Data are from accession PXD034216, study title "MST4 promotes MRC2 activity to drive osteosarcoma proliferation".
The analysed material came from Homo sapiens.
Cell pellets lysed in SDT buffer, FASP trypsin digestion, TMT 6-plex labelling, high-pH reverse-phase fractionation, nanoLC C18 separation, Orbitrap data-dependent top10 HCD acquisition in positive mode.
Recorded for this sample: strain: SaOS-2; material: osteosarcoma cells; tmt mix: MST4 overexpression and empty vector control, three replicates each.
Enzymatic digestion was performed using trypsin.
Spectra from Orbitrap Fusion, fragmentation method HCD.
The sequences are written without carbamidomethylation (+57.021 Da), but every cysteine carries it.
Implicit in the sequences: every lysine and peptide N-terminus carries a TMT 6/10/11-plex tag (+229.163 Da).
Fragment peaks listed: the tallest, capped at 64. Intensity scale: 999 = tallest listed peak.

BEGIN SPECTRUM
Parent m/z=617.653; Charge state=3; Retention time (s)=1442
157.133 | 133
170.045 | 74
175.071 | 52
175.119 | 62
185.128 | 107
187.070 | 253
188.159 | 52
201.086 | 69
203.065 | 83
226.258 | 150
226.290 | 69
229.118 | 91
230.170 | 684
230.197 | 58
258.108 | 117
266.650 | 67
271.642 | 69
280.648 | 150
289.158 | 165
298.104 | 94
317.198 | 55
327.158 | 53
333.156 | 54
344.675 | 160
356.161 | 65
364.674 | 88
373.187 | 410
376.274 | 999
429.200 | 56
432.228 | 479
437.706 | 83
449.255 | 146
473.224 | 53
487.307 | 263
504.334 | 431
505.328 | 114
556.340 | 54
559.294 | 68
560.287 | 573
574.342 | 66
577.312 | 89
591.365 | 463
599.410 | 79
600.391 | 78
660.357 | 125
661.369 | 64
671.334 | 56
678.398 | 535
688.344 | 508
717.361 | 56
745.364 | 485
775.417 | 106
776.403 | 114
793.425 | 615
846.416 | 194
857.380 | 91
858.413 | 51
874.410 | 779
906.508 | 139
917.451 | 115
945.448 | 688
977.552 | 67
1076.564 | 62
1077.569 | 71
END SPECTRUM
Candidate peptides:
  SDQQGEALDSSQK (confident)
Mods: only the fixed ones | Cleavages seen: 12 of 12 | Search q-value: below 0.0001 | Organism: Homo sapiens | Observed mass: 1849.937 Da
Annotated peaks: y1 at 376.274; b6 at 874.410; b7 at 945.448; cleaved tag at 230.170; y5 at 793.425; b3 at 560.287; y4 at 678.398; b4 at 688.344; b5 at 745.364; b2 at 432.228; y3 at 591.365; y2 at 504.334; y2-NH3 at 487.307; int GE at 187.070; a6 at 846.416; y6 at 906.508; int AL-CO at 157.133; int GEA at 258.108; a7 at 917.451; y5-NH3 at 776.403; int AL at 185.128; y5-H2O at 775.417; int LD at 229.118; b6-NH3 at 857.380; int DS at 203.065; int EA at 201.086; y7 at 977.552; y3-NH3 at 574.342; y4-NH3 at 661.369; int EALD at 429.200; b1 at 317.198; int SS at 175.071